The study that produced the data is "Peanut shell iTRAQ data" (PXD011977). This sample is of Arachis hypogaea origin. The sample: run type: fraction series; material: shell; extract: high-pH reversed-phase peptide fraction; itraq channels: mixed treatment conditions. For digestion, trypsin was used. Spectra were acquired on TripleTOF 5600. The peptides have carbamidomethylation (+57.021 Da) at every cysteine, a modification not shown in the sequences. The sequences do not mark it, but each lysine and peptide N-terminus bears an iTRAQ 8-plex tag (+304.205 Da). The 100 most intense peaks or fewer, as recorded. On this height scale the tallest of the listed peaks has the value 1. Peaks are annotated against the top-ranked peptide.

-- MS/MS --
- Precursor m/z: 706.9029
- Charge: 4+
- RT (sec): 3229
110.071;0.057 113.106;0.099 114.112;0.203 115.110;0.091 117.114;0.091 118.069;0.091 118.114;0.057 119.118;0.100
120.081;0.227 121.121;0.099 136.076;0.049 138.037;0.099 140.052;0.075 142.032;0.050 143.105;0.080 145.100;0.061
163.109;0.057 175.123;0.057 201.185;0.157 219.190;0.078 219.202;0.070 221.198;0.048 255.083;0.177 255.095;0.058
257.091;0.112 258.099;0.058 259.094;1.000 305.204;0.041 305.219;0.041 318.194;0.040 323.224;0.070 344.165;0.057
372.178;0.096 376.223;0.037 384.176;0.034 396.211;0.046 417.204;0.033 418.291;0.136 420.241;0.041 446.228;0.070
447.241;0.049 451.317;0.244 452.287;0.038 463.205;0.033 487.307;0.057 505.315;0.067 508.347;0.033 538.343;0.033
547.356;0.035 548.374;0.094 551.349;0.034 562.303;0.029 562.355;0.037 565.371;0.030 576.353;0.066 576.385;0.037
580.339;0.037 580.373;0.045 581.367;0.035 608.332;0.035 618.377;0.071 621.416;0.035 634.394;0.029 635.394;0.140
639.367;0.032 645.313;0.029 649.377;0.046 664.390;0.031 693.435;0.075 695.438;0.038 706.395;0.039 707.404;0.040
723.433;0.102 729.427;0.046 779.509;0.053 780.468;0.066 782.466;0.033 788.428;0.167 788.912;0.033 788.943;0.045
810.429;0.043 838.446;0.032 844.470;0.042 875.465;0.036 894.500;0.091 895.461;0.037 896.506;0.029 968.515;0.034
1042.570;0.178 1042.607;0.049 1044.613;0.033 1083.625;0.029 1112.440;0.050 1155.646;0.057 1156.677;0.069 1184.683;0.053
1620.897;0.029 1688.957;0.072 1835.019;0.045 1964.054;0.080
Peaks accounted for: 451.317 (y1), 538.343 (y2), 635.394 (y3), 1184.683 (b5), 649.377 (b6²⁺), 788.428 (b8²⁺), 1688.957 (b9), 1964.054 (b11), 618.377 (y3-NH3), 1156.677 (a5), 136.076 (Imm-Y), 113.106 (reporter), 114.112 (reporter), 115.110 (reporter), 117.114 (reporter), 118.114 (reporter), 119.118 (reporter), 121.121 (reporter)
Candidate: GFKDQIYDIFQLLPSK 0.90
Modifications: only the fixed ones
Elemental formula: C112[13C]21H210N29[15N]3O34
Precursor error: -16.9 ppm
Matched intensity: 24%
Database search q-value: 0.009
Residues the ladder does not order: G1-Q5, Y7-D8, F10-Q11